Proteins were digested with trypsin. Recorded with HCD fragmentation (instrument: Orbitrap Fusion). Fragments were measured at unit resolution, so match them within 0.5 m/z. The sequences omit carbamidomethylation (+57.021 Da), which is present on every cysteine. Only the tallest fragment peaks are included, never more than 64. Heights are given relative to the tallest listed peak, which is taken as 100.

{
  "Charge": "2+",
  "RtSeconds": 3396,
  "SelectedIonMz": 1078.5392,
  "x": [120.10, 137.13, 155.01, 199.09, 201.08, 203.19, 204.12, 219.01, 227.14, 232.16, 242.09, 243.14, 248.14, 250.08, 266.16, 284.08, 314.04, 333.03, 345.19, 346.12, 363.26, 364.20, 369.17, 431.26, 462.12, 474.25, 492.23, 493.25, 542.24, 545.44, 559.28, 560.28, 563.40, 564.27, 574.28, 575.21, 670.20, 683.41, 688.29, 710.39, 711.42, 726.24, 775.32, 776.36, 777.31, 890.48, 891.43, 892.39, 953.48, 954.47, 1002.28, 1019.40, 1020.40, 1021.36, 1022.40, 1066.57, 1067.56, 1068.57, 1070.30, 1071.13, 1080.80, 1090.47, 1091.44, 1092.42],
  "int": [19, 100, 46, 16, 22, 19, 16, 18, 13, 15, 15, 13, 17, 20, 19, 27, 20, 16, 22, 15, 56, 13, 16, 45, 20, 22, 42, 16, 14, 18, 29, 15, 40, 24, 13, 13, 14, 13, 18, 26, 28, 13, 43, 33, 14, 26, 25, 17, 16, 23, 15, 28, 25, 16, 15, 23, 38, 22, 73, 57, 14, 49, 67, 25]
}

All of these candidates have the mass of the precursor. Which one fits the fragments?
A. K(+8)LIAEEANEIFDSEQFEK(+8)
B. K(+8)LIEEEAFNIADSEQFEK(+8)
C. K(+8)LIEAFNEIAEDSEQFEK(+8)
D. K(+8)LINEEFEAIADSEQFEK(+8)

K(+8)LIEAFNEIAEDSEQFEK(+8), option C. Matched b and y ion counts: 12 for A, 12 for B, 17 for C and 12 for D.

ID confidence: 99%
Ions assigned: 155.01 [y1 +K(+8)], 284.08 [y2 +E], 431.26 [y3 +F], 559.28 [y4 +Q], 688.29 [y5 +E], 775.32 [y6 +S], 890.48 [y7 +D], 1019.40 [y8 +E], 1090.47 [y9 +A], 250.08 [b2 +K(+8)L], 363.26 [b3 +I], 492.23 [b4 +E], 563.40 [b5 +A], 710.39 [b6 +F], 953.48 [b8 +NE], 1066.57 [b9 +I], 137.13 [y1-18], 266.16 [y2-18], 542.24 [y4-17], 232.16 [b2-18], 345.19 [b3-18], 474.25 [b4-18], 120.10 [immonium F], 364.20 [b3 isotope], 493.25 [b4 isotope]